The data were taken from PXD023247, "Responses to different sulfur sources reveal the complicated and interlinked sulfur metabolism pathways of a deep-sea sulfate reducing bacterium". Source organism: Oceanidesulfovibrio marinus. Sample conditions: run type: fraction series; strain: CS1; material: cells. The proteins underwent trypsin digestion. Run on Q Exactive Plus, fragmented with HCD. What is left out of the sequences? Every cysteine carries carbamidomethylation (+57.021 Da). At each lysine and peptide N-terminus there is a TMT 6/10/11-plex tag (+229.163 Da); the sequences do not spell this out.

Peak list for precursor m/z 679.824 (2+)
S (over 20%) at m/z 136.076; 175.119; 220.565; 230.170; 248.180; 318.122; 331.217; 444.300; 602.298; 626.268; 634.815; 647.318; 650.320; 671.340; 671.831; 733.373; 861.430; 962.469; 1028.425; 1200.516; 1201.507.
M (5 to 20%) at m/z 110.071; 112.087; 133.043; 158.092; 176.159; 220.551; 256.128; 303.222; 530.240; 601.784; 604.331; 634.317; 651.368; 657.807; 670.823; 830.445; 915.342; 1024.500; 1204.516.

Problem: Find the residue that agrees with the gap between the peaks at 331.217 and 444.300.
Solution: Here the gap is 113.083, a match for leucine or isoleucine (L/I) with its residue mass of 113.084.

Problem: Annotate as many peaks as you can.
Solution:
| m/z | ion |
|---|---|
| 175.119 | y1 |
| 230.170 | whole tag |
| 331.217 | b1 |
| 861.430 | b5 |
| 318.122 | y2-NH3 |
| 136.076 | immonium Y |
| 626.268 | y4 |
| 1028.425 | y7 |
| 444.300 | b2 |
| 733.373 | b4 |
| 133.043 | immonium C(cam) |
| 112.087 | immonium R-NH3 |
| 604.331 | b3 |
| 915.342 | y6 |
| 158.092 | y1-NH3 |
| 303.222 | a1 |
| 1024.500 | b6 |

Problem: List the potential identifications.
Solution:
1. TICQ[Deamidated]QYCR (prob. 0.99)

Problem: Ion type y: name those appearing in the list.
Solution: y1, y4, y6 and y7.

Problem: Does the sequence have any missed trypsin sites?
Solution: The peptide contains none.

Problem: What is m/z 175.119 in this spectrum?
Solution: The ion y1 accounts for m/z 175.119: the last residue (R), charge 1+.